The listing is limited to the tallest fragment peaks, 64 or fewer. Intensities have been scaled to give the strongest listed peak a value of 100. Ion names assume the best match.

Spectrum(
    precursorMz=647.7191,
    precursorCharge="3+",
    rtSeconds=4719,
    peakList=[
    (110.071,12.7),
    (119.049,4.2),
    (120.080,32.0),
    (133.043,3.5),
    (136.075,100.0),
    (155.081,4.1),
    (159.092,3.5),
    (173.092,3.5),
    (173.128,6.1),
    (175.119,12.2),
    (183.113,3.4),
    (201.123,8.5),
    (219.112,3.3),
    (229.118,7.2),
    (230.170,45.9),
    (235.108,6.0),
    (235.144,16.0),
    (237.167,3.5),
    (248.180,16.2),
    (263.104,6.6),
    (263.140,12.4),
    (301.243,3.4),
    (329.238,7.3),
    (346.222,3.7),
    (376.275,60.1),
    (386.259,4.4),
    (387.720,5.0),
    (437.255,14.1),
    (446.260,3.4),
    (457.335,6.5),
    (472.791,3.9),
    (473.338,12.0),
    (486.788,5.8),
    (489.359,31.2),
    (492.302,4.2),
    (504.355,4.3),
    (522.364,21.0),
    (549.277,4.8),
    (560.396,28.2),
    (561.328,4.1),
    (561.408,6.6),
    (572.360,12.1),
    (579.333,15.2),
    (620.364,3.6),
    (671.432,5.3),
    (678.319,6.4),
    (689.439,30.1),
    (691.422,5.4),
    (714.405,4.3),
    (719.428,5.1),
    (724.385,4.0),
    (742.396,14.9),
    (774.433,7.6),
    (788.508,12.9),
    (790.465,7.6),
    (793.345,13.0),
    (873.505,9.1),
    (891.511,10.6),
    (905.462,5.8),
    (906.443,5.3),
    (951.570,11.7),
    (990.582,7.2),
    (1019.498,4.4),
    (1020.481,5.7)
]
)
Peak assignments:
y1: 376.275
y2: 489.359
y3: 560.396
y4: 689.439
y5: 788.508
y6: 951.570
b2: 457.335
b3: 572.360
b4: 719.428
b5: 790.465
b6: 891.511
b6²⁺: 446.260
b7: 990.582
y4-H2O: 671.432
b6-H2O: 873.505
b6-H2O²⁺: 437.255
b7-H2O²⁺: 486.788
b12-H2O²⁺: 774.433
AT-H2O internal: 155.081
AT internal: 173.092
TV-CO internal: 173.128
TV-H2O internal: 183.113
TV internal: 201.123
FA internal: 219.112
VE internal: 229.118
DF-CO internal: 235.108
VY-CO internal: 235.144
DF internal: 263.104
VY internal: 263.140
K[TMT6plex]DF internal: 620.364
F immonium: 120.080
Y immonium: 136.075
cleaved tag: 230.170
Candidates:
- VK[TMT6plex]DFATVYVEAIK[TMT6plex] (0.99)
Elemental formula: C86[13C]8H151N17[15N]2O24 | Calculated mass: 1940.1388 Da | Error: -1.7 ppm | Share of listed intensity explained: 70% | Bonds covered: 11 of 12 | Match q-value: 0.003 | From protein: Apolipoprotein A-I (APOA1, P15497) | Organism: Bos taurus

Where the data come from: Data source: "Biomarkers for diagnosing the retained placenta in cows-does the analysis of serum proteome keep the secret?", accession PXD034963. Species of origin: Bos taurus. Experimental condition: material: serum; time: 12-24 h after calving; mixed groups: retained placenta and physiologic puerperium samples plus pooled internal standard. Protein cleavage by trypsin. Mass spectrometer used: Q Exactive.